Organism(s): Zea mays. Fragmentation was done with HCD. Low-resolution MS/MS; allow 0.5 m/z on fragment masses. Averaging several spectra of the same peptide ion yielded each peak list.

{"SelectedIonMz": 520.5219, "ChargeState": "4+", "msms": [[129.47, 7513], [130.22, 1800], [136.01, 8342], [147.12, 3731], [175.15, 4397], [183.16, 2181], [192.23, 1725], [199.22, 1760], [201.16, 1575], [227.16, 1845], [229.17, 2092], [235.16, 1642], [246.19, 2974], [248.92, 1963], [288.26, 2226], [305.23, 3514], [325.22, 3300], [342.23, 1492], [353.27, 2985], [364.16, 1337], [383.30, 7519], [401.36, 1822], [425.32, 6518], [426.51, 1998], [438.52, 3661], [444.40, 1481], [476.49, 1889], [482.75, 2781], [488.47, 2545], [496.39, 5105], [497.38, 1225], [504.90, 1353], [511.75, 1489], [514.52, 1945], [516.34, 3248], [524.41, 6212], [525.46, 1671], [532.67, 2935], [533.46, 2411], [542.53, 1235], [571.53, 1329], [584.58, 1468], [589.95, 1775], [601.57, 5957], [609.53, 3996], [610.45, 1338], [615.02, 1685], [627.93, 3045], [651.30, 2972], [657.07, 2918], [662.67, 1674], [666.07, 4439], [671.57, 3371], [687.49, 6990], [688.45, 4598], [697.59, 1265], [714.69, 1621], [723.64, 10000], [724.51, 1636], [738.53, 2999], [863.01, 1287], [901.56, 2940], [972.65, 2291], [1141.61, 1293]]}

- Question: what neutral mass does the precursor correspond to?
  2078.058 Da, i.e. (m/z − 1.00728) × 4.

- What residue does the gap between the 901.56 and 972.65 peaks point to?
  The separation is 71.09, consistent with alanine (A) at residue mass 71.04.

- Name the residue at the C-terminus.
  Arginine, i.e. R.

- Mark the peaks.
  175.15 [y_1+], 246.19 [y_2+], 383.30 [y_3+], 192.23 [y_3++], 496.39 [y_4+], 248.92 [y_4++], 609.53 [y_5+], 305.23 [y_5++], 738.53 [y_6+], 901.56 [y_7+], 972.65 [y_8+], 325.22 [y_8+++], 488.47 [y_12+++], 863.01 [y_14++], 651.30 [y_16+++], 589.95 [b_10++], 671.57 [b_11++], 229.17 [y_2-NH3+], 516.34 [precursor-H2O++++], 136.01 [imm(Y)], 497.38 [y_4+ isotope], 610.45 [y_5+ isotope]

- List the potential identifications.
  KPEDFAKYQAYELIHAR (99%)